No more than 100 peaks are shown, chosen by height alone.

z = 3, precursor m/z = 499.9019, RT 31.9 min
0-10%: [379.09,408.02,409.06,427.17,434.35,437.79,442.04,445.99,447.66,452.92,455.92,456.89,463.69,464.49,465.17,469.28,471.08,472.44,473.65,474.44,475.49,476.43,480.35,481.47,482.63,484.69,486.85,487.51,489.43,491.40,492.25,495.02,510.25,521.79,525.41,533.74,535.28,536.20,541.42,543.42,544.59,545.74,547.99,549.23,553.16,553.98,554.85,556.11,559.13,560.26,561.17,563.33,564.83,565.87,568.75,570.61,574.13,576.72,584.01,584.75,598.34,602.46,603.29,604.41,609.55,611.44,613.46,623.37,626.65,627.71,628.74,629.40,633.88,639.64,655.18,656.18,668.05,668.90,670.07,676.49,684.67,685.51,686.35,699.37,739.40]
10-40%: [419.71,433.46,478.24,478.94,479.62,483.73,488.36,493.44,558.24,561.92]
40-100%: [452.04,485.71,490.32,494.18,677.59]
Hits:
- [+43.0058]-TPHC[+57.0215]FLTGHGAEK, 0.80
- something unlisted, 0.20
Observed mass: 1496.684 Da
Peak identities: 419.71 y11(3+), 452.04 y12(3+), 494.18 p-H2O(3+), 598.34 y6, 677.59 y12(2+), 686.35 b5, 699.37 y7

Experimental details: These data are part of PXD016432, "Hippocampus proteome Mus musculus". This one is from Mus musculus. The peptides come from proteins digested with trypsin. Run on Orbitrap Fusion ETD, fragmented with CID. Expect fragment mass errors of up to 0.5 m/z.